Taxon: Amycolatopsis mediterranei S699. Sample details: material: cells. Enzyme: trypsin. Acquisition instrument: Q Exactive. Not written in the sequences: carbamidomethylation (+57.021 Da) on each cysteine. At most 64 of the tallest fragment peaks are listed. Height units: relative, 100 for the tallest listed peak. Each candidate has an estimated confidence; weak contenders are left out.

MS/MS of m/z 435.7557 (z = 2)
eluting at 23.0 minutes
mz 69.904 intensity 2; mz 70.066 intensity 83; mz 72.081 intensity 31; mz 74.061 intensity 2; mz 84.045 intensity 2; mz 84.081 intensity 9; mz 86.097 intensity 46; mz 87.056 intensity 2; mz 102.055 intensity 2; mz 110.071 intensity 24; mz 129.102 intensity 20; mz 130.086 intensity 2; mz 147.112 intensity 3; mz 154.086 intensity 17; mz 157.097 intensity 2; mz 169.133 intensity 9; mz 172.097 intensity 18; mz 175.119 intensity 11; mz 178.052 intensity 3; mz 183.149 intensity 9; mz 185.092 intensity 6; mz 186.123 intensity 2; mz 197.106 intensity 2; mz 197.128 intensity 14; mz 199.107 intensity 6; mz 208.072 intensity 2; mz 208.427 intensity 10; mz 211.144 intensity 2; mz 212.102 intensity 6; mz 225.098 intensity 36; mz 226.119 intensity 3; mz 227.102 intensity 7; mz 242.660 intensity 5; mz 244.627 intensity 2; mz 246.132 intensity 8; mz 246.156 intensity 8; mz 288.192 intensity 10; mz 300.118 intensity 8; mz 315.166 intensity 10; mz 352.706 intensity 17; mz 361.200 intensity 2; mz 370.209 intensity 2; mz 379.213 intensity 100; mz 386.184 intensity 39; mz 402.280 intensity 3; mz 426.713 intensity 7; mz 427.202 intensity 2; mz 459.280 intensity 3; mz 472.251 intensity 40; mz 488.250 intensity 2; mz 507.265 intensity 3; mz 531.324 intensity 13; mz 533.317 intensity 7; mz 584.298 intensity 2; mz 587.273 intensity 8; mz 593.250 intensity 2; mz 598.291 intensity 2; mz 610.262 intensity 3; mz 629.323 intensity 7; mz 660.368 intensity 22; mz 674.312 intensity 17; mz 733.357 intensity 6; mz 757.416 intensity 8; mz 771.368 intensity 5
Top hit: LPEEVRK
Conf.: 95%
Theoretical neutral mass: 869.4971 Da | Precursor mass error: -0.3 ppm | Matched intensity: 48% | Backbone bonds with an ion: 5 of 6 | Taxon: Amycolatopsis mediterranei
What each peak is: 147.112 y1 | 402.280 y3 | 531.324 y4 | 660.368 y5 | 757.416 y6 | 379.213 y6^2 | 211.144 b2 | 129.102 y1-H2O | 130.086 y1-NH3 | 370.209 y6-H2O^2 | 183.149 a2 | 199.107 PE-CO internal | 227.102 PE internal | 70.066 P immonium | 72.081 V immonium | 84.045 E-H2O immonium | 84.081 K-NH3 immonium | 86.097 L/I immonium | 102.055 E immonium